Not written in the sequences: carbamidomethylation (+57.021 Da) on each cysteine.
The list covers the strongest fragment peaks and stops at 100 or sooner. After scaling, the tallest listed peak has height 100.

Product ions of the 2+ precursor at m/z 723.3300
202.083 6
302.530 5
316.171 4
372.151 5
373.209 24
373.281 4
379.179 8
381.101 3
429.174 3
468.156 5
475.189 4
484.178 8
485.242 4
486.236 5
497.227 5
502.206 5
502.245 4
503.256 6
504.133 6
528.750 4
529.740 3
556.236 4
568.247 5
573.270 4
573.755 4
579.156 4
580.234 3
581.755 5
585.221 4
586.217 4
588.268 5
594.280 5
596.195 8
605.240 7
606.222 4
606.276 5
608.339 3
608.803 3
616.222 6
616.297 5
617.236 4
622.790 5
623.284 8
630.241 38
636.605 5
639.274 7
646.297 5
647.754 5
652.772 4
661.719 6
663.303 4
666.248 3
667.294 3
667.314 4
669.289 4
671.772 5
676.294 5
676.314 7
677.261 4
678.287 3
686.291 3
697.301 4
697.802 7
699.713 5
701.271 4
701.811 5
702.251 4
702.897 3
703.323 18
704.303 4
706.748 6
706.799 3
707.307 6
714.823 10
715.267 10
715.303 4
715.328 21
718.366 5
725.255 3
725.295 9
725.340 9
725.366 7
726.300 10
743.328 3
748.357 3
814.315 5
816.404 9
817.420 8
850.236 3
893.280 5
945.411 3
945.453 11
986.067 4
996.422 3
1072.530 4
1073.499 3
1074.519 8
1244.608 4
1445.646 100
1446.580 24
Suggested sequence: NSGNQELSNEPEK, confident, 99%
Mods: none
Molecular formula: C57H92N18O26
Explained intensity: 39%
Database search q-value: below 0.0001
Protein match: Ribosomal RNA-processing protein 15 (RRP15, Q06511)
Annotated peaks: 373.209 is y3; 502.245 is y4; 616.297 is y5; 703.323 is y6; 816.404 is y7; 945.453 is y8; 1073.499 is y9; 594.280 is y10++; 622.790 is y11++; 202.083 is b2; 630.241 is b6; 743.328 is b7; 686.291 is y6-NH3; 528.750 is y9-NH3++; 484.178 is b5-NH3; 726.300 is b7-NH3; 714.823 is parent-NH3++; 1445.646 is parent; 372.151 is internal-NQE; 429.174 is internal-GNQE

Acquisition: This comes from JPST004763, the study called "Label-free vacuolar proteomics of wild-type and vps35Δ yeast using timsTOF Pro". Sample: Saccharomyces cerevisiae. Experimental condition: strain: BY4741; material: isolated vacuoles; genotype: vps35 deletion; time: stationary phase. Proteins were proteolysed with trypsin. Data acquired on timsTOF Pro.